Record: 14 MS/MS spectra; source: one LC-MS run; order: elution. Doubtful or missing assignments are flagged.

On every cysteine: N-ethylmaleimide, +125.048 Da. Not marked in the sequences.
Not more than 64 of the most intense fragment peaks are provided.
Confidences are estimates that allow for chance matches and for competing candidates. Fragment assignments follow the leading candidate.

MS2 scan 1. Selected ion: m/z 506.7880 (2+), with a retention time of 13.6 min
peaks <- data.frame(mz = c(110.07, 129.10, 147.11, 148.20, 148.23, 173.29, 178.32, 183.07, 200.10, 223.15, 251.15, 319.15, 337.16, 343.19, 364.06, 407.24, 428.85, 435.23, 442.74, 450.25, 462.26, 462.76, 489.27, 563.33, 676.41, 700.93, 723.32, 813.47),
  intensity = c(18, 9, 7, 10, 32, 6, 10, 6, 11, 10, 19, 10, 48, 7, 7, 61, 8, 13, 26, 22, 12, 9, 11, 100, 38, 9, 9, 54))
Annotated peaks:
| m/z | ion |
|---|---|
| 147.11 | y1 +K |
| 563.33 | y4 +PYR |
| 676.41 | y5 +L |
| 813.47 | y6 +H |
| 407.24 | y6²⁺ |
| 200.10 | b2 +AQ |
| 337.16 | b3 +H |
| 450.25 | b4 +L |
| 129.10 | y1-H2O |
| 462.76 | y7-NH3²⁺ |
| 183.07 | b2-NH3 |
| 319.15 | b3-H2O |
| 223.15 | int(HL-CO) |
| 251.15 | int(HL) |
| 110.07 | immonium H |
Top hit: AQHLPYRK
P(correct): 85%
PTMs: none; Precursor error: +0.0 ppm; Matched intensity: 73%; Observed mass: 1011.561 Da

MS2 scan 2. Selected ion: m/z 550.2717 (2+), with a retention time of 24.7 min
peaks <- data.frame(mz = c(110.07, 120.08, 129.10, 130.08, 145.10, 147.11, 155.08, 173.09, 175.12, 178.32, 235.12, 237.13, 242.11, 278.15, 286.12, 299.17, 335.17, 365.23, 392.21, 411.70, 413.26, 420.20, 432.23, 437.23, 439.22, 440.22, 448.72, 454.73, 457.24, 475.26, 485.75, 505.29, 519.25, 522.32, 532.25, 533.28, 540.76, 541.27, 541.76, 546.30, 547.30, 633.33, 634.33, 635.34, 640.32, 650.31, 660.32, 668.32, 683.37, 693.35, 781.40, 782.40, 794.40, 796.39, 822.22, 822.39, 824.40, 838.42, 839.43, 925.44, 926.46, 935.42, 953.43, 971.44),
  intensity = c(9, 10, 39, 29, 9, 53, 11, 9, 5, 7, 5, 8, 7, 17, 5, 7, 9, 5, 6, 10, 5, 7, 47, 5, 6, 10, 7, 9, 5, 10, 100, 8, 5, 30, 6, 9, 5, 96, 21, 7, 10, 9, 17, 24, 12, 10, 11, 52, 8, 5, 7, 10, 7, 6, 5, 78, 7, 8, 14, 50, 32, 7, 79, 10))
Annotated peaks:
| m/z | ion |
|---|---|
| 147.11 | y1 +K |
| 278.15 | y2 +M |
| 335.17 | y3 +G |
| 432.23 | y4 +P |
| 660.32 | y6 +PM |
| 457.24 | y8²⁺ +PR |
| 485.75 | y9²⁺ +G |
| 440.22 | b4 |
| 668.32 | b6 +PM |
| 822.39 | b8 +PG |
| 411.70 | b8²⁺ |
| 953.43 | b9 +M |
| 129.10 | y1-H2O |
| 130.08 | y1-NH3 |
| 448.72 | y8-NH3²⁺ |
| 650.31 | b6-H2O |
| 935.42 | b9-H2O |
| 640.32 | a6 |
| 794.40 | a8 |
| 925.44 | a9 |
| 541.27 | parent-H2O²⁺ |
| 541.76 | parent-NH3²⁺ |
| 155.08 | int(GP) |
| 286.12 | int(MPG) |
Top hit: EGPRPMPGMK
P(correct): 98%
PTMs: none; Precursor error: -2.3 ppm; Matched intensity: 67%; Observed mass: 1098.529 Da

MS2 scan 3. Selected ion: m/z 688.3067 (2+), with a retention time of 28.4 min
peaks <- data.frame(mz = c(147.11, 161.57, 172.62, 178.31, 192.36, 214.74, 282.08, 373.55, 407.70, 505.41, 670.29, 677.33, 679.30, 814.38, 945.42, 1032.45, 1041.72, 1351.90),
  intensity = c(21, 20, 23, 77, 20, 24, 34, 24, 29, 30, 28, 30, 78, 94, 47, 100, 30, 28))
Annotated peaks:
| m/z | ion |
|---|---|
| 677.33 | y5 |
| 814.38 | y6 +H |
| 407.70 | y6²⁺ |
| 945.42 | y7 +M |
| 1032.45 | y8 +S |
| 679.30 | parent-H2O²⁺ |
Top hit: GGTQSMHEELMR
P(correct): 90%
PTMs: none; Precursor error: -2.3 ppm; Matched intensity: 51%; Observed mass: 1374.599 Da

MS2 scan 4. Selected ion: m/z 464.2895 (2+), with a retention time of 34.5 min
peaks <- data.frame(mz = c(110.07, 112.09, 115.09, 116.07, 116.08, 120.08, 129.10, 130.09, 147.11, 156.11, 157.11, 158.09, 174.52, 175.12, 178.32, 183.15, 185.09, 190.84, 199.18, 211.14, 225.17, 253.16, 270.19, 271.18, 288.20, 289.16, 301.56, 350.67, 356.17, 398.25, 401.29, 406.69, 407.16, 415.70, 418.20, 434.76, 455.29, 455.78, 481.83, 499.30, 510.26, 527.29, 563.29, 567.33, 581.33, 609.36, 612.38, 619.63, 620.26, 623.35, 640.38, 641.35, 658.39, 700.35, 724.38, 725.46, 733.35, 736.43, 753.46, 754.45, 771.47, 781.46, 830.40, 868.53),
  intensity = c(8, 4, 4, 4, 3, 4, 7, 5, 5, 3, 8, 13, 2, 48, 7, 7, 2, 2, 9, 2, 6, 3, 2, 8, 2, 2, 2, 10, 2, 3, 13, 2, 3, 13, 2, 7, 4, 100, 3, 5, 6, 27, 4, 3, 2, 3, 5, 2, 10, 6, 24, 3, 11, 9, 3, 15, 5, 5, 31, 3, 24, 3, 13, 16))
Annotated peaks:
| m/z | ion |
|---|---|
| 175.12 | y1 +R |
| 288.20 | y2 +L |
| 401.29 | y3 +L |
| 658.39 | y5 +QE |
| 771.47 | y6 +L |
| 270.19 | b2 +RL |
| 398.25 | b3 +Q |
| 527.29 | b4 +E |
| 640.38 | b5 +L |
| 753.46 | b6 +L |
| 157.11 | y1-H2O |
| 158.09 | y1-NH3 |
| 271.18 | y2-NH3 |
| 641.35 | y5-NH3 |
| 754.45 | y6-NH3 |
| 253.16 | b2-NH3 |
| 510.26 | b4-NH3 |
| 623.35 | b5-NH3 |
| 736.43 | b6-NH3 |
| 499.30 | a4 |
| 612.38 | a5 |
| 725.46 | a6 |
| 455.78 | parent-NH3²⁺ |
| 112.09 | immonium R-NH3 |
Top hit: RLQELLR
P(correct): 50%
Not ruled out: RLQELIR, probability 30%
Leucine and isoleucine cannot be told apart here.
Observed mass: 926.564 Da

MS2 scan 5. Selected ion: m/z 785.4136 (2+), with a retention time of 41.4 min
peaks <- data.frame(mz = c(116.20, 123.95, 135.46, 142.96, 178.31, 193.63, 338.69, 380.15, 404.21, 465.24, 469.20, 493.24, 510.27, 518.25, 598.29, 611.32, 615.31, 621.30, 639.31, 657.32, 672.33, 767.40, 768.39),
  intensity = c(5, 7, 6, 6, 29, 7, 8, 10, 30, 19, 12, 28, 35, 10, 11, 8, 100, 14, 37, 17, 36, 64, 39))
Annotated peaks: -
Top hit: not identified
Observed mass: 1568.813 Da

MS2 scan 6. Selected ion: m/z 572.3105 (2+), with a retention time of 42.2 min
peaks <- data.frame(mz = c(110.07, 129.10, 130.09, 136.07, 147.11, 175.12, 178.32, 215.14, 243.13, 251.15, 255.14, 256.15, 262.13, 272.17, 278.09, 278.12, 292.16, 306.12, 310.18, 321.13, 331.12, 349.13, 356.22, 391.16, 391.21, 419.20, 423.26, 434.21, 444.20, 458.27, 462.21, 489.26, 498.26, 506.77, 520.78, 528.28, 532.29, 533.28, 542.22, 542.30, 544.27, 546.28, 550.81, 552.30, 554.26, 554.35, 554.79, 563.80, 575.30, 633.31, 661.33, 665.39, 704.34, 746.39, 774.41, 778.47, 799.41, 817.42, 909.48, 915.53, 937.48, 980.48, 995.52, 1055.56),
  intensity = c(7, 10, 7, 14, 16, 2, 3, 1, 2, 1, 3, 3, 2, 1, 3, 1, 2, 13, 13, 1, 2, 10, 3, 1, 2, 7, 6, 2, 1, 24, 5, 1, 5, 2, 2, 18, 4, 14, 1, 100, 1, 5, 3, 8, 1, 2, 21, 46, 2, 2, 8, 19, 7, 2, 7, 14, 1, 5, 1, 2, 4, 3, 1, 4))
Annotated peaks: -
Top hit: no reliable match
Observed mass: 1142.606 Da

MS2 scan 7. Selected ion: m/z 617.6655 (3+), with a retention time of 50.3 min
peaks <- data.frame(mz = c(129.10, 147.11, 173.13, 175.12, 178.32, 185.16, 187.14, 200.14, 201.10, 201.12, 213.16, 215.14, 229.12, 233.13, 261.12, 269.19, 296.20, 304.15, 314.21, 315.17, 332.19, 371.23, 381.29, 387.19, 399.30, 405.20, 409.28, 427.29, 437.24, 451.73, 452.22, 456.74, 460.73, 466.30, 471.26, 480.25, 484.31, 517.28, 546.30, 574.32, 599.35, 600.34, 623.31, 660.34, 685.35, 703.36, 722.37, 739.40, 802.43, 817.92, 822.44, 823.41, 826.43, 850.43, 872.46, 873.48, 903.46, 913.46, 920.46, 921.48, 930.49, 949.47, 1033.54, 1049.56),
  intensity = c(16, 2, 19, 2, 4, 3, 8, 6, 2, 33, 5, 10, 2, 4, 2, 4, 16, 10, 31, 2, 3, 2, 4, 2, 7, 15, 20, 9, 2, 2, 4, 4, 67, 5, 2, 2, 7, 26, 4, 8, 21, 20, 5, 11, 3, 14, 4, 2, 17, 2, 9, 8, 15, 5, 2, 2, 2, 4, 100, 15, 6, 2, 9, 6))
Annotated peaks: -
Top hit: none found
Observed mass: 1849.975 Da

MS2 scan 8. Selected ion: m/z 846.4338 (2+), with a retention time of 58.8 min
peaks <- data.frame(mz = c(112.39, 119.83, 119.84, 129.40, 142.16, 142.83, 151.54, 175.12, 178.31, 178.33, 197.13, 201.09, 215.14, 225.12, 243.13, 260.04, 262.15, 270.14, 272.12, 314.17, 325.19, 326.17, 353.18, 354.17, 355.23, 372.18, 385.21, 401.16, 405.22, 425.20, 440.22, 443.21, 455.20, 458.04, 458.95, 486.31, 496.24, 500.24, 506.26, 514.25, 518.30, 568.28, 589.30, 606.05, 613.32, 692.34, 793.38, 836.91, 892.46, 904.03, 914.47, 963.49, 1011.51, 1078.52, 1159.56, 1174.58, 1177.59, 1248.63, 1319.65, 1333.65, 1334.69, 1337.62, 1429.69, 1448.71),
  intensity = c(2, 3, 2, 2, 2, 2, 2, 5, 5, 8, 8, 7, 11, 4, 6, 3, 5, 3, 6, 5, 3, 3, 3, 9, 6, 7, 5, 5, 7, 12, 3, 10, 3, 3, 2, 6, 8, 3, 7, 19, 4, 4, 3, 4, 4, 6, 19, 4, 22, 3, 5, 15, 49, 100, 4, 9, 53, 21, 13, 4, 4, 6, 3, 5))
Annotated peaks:
| m/z | ion |
|---|---|
| 175.12 | y1 +R |
| 486.31 | y4 +PTL |
| 914.47 | y8 |
| 1011.51 | y9 +P |
| 506.26 | y9²⁺ |
| 1174.58 | y10 +Y |
| 1337.62 | y11 +Y |
| 355.23 | b3 +LLQ |
| 518.30 | b4 +Y |
Top hit: LLQYYPPSEDPTLR
P(correct): 85%
PTMs: none; Precursor error: -2.1 ppm; Matched intensity: 17%; Observed mass: 1690.853 Da
Looks chimeric with: EIEAAVDAVTTADVMR (2+, m/z 845.92): b2 243.13, b3 372.18, b4 443.21, b5 514.25, b6 613.32, y6 692.34, y7 793.38, y8 892.46, y9 963.49, y10 1078.52, y11 1177.59, y12 1248.63, y14 1448.71

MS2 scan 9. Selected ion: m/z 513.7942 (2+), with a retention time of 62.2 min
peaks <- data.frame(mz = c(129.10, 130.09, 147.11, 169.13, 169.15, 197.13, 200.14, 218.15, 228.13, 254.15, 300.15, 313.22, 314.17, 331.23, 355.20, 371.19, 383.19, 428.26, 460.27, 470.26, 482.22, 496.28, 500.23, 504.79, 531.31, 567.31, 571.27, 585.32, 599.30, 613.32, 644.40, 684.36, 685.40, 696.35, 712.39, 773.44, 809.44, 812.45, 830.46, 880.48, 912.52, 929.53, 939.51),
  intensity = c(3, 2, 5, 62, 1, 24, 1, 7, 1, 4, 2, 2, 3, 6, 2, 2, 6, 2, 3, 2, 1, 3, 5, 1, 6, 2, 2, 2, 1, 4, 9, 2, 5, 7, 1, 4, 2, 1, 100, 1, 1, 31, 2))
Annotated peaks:
| m/z | ion |
|---|---|
| 147.11 | y1 +K |
| 331.23 | y3 +AL |
| 460.27 | y4 +E |
| 470.26 | b4 |
| 567.31 | b5 +P |
| 696.35 | b6 +E |
| 880.48 | b8 +AL |
| 129.10 | y1-H2O |
| 130.09 | y1-NH3 |
| 313.22 | y3-H2O |
| 504.79 | parent-H2O²⁺ |
Top hit: NEILPEALK
P(correct): 55%
Not ruled out: NEILPELAK, probability 10%
The order of two neighbouring residues is in doubt.
Observed mass: 1025.574 Da

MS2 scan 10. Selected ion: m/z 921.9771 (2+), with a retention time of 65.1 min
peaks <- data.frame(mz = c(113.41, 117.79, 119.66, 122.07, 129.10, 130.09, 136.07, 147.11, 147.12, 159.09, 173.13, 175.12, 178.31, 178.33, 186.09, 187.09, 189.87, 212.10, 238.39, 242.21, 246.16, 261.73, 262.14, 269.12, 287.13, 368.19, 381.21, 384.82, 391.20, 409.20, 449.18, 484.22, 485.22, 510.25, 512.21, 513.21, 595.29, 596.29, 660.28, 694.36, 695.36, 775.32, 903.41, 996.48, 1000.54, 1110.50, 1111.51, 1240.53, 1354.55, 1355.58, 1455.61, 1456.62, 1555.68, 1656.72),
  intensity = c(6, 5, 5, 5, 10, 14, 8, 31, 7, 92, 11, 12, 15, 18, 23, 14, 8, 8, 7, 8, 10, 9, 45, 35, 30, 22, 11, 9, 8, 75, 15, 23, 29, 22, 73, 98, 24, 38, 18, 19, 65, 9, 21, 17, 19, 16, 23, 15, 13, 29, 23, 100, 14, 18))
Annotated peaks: -
Top hit: unknown
Observed mass: 1841.940 Da

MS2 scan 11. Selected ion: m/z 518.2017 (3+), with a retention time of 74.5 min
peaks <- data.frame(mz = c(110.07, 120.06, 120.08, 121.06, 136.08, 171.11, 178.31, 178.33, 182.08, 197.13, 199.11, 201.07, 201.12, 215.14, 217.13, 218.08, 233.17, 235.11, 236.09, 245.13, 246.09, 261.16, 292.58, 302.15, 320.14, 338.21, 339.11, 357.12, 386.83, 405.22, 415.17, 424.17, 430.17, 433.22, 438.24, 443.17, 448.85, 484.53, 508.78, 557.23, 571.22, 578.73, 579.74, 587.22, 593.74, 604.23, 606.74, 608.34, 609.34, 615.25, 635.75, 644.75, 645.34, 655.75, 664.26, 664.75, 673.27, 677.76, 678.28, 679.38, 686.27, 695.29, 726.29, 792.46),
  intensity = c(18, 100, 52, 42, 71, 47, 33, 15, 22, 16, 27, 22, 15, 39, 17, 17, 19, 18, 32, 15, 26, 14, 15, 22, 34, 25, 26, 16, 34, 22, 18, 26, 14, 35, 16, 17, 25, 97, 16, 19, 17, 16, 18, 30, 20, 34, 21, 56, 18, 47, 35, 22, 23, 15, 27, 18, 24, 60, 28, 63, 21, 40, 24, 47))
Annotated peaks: -
Top hit: unassigned
Observed mass: 1551.583 Da

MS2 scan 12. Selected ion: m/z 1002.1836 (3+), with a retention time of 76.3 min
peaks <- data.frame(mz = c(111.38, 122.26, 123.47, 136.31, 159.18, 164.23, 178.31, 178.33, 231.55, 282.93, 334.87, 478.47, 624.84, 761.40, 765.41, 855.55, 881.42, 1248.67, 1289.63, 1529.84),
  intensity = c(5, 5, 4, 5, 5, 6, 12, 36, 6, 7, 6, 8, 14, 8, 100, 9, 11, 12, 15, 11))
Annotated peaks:
| m/z | ion |
|---|---|
| 1248.67 | y12 |
| 624.84 | y12²⁺ |
| 1529.84 | y15 +PPS |
| 765.41 | y15²⁺ |
| 1289.63 | b12-H2O |
Top hit: NCLHAAAVTSTIPAPPSPPGSPPPLTVMR
P(correct): 60%
Observed mass: 3003.529 Da

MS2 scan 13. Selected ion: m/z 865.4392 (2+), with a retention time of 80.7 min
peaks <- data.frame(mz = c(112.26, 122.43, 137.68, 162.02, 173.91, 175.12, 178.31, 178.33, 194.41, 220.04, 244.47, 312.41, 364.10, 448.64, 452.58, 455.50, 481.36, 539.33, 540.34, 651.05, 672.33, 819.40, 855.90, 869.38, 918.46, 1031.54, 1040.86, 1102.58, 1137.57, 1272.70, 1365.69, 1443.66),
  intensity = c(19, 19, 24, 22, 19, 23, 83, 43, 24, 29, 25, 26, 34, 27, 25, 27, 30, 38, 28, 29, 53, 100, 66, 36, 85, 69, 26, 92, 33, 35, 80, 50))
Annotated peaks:
| m/z | ion |
|---|---|
| 175.12 | y1 +R |
| 672.33 | y6 |
| 819.40 | y7 +F |
| 918.46 | y8 +V |
| 1031.54 | y9 +L |
| 1102.58 | y10 +A |
Top hit: DAAAEGIALVFPDTSPR
P(correct): 90%
PTMs: none; Precursor error: -2.6 ppm; Matched intensity: 32%; Observed mass: 1728.864 Da

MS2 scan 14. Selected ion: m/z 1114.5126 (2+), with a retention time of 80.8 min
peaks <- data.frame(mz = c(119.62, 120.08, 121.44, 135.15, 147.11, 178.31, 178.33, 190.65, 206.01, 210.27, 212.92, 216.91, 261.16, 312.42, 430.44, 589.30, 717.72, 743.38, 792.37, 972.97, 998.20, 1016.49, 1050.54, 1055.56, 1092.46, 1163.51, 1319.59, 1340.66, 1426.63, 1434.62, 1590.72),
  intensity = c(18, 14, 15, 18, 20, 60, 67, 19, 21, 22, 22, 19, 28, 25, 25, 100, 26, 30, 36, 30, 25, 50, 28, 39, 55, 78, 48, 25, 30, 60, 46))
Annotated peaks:
| m/z | ion |
|---|---|
| 147.11 | y1 +K |
| 589.30 | y5 |
| 1092.46 | y10 |
| 1163.51 | y11 +A |
| 1319.59 | y13 +GV |
| 1434.62 | y14 +D |
| 1590.72 | y16 +GV |
| 261.16 | b2 +IF |
| 120.08 | immonium F |
Top hit: IFETFGVDGVAGEEGMPVDMK
P(correct): 90%
PTMs: none; Precursor error: -3.2 ppm; Matched intensity: 41%; Protein's organism: Rhodotorula toruloides; Observed mass: 2227.011 Da

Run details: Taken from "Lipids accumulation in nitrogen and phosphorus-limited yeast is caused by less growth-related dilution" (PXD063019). The study's record names Yarrowia lipolytica and Rhodotorula toruloides. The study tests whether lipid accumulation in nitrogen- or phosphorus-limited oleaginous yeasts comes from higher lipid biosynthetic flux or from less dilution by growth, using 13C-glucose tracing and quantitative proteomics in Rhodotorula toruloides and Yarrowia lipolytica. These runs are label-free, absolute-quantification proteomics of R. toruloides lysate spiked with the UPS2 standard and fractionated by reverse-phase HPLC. Conditions of this sample: strain: IFO0880; material: cells; method: label-free data-dependent acquisition, Orbitrap Fusion Lumos. Proteins were digested with trypsin. The peptide ions were fragmented by HCD.